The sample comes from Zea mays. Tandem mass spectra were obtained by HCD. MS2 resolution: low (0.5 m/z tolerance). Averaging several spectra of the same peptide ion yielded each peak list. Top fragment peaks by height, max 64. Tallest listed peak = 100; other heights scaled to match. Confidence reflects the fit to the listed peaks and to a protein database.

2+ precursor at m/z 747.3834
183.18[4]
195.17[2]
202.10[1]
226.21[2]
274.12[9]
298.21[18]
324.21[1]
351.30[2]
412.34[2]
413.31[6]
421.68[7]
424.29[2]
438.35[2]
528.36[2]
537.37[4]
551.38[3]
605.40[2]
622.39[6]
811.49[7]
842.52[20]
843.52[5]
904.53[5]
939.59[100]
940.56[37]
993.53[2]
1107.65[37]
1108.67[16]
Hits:
  LSDAPAPPAENLNGK [0.60]
  something else [0.40]
Explained peaks:
183.18[4] [b2-H2O]
195.17[2] [n/a]
202.10[1] [n/a]
226.21[2] [n/a]
274.12[9] [n/a]
298.21[18] [b3-H2O]
324.21[1] [n/a]
351.30[2] [n/a]
412.34[2] [n/a]
413.31[6] [y4-H2O]
421.68[7] [y8(2+)]
424.29[2] [n/a]
438.35[2] [n/a]
528.36[2] [y5-NH3]
537.37[4] [b6-H2O]
551.38[3] [n/a]
605.40[2] [n/a]
622.39[6] [n/a]
811.49[7] [n/a]
842.52[20] [y8]
843.52[5] [y8 13C]
904.53[5] [n/a]
939.59[100] [y9]
940.56[37] [y9 13C]
993.53[2] [y10-NH3]
1107.65[37] [y11]
1108.67[16] [y11 13C]